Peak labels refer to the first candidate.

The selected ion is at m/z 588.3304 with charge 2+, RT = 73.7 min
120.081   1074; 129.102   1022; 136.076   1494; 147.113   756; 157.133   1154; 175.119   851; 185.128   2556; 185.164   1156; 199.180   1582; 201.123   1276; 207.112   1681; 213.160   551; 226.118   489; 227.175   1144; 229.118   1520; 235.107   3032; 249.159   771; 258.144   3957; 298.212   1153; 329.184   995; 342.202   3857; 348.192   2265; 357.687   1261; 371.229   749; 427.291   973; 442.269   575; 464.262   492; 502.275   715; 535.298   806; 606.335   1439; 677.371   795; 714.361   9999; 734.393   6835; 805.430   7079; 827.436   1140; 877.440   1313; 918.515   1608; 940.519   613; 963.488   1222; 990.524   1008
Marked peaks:
175.119,y1 +R
464.262,y4 +FAA
535.298,y5 +A
606.335,y6 +A
677.371,y7 +A
734.393,y8 +G
805.430,y9 +A
918.515,y10 +L
258.144,b3 +SGL
371.229,b4 +L
442.269,b5 +A
298.212,internal-LLA
120.081,immonium F
Match: SGLLAGAAAFAAR
Chance of being right: 99%
PTMs: none | Error: +0.3 ppm | Intensity explained: 38% | Bonds covered: 8 of 12 | Observed mass: 1174.646 Da | Residues whose order the peaks leave open: S1-L3, F10-A12

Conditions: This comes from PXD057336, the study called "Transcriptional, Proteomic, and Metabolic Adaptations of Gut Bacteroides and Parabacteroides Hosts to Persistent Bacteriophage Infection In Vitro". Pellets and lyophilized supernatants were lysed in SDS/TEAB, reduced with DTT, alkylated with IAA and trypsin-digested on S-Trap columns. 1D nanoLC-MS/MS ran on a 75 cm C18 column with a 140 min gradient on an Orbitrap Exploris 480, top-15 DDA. Enzyme: trypsin. Acquisition details: instrument Orbitrap Exploris 480, fragmentation HCD.